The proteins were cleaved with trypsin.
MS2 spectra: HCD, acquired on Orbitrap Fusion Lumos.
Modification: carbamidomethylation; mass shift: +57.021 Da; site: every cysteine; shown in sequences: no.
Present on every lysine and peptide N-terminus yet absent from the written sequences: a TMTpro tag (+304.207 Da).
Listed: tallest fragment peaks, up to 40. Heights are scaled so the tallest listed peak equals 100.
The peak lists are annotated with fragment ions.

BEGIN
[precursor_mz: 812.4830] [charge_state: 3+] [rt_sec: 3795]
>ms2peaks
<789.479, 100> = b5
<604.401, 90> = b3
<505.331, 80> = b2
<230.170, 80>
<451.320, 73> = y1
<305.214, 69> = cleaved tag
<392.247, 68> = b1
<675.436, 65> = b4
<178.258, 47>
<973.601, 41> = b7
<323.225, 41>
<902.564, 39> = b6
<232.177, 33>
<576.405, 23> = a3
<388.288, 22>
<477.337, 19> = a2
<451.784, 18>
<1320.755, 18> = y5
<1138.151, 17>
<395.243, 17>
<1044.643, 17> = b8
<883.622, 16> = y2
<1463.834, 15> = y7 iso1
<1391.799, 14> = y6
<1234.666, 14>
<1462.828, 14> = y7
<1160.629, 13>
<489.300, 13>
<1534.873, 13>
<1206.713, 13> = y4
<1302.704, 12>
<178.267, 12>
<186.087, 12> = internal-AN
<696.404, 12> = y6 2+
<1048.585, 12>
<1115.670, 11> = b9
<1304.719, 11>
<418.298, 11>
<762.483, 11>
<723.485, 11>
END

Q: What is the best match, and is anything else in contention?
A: SLVANLAAANCYKK
Probability correct: 0.99